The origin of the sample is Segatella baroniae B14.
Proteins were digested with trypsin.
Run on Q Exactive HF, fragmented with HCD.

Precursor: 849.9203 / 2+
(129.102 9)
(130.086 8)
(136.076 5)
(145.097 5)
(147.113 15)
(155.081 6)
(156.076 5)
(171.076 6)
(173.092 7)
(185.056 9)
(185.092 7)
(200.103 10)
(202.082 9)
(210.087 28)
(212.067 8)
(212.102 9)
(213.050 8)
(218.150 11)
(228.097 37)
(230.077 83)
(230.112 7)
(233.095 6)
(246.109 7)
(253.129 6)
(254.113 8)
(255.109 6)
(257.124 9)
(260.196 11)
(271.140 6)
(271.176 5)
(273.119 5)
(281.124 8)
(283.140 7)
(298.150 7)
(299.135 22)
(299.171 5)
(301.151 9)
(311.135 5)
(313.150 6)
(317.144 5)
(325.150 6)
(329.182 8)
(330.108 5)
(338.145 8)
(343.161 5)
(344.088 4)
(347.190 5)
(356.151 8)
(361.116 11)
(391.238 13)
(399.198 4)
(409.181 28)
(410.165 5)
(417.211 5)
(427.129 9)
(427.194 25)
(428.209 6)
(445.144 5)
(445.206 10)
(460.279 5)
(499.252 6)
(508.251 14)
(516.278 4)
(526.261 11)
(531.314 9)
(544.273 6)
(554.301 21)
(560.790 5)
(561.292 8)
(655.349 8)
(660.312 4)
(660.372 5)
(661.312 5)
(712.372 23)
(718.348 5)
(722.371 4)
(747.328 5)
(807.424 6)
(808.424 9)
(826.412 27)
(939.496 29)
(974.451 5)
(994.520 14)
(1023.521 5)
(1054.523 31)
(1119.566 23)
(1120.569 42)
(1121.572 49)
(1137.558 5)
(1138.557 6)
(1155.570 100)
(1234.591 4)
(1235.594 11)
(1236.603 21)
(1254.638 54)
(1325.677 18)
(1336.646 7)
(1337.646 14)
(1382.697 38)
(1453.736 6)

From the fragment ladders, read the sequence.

Precursor neutral mass is 1697.826 Da (m/z 849.9203, charge state 2+).

y ions in order from the C-terminus, measured from water plus a proton (19.018):
y1 147.113: +128.095 = K
y2 260.196: +113.083 = L/I
y3 391.238: +131.042 = M
y4 554.301: +163.063 = Y
y5 655.349: +101.048 = T
y6 712.372: +57.023 = G
y7 826.412: +114.040 = N
y8 939.496: +113.084 = L/I
y9 1054.523: +115.027 = D
y10 1155.570: +101.047 = T
y11 1254.638: +99.068 = V
y12 1325.677: +71.039 = A
y13 1382.697: +57.020 = G
y14 1453.736: +71.039 = A
Delta mass, final y ion to intact peptide (MH+): 245.10 = a gap consistent with M + N

The b ions, taken from the N-terminus, build up from a proton (1.007):
b? 246.109: +245.102 = a gap consistent with M + N
b? 317.144: +71.035 = A
b? 445.206: +128.062 = a gap consistent with Q, or A + G
b? 544.273: +99.067 = V

Putting the steps together: (245.102 Da)AGAVTDLNGTYMLK. This is not a full sequence. Mass does not tell L from I, so L stands for either.

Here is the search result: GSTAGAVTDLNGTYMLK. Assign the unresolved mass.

245.102 Da is GST, whose residues add up to 245.101.
Calculated mass 1697.829 Da; observed 1697.826 Da.

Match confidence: confident
Fragment matches: y10 (1155.57), y11 (1254.64), y13 (1382.70), b3-H2O (228.10), y9 (1054.52), y8 (939.50), y7 (826.41), b6-H2O (427.19), y6 (712.37), b4-H2O (299.14), y4 (554.30), y12 (1325.68), y1 (147.11), y3 (391.24), y2 (260.20), b7-H2O (526.26), b6 (445.21), internal AGA (200.10), internal TAG-H2O (212.10), internal TAGA (301.15), y1-H2O (129.10), internal GAVT (329.18), y5 (655.35), y1-NH3 (130.09), internal TA (173.09), b3 (246.11), internal TAG (230.11), internal TA-H2O (155.08), b7 (544.27), y10-H2O+i (1138.56), internal NGT-H2O (255.11), y14 (1453.74), y10-H2O (1137.56), b4 (317.14), immonium Y (136.08), internal DLN (343.16), internal TA-CO (145.10), a6 (417.21), internal AGAV (299.17), internal NGT (273.12), a7 (516.28)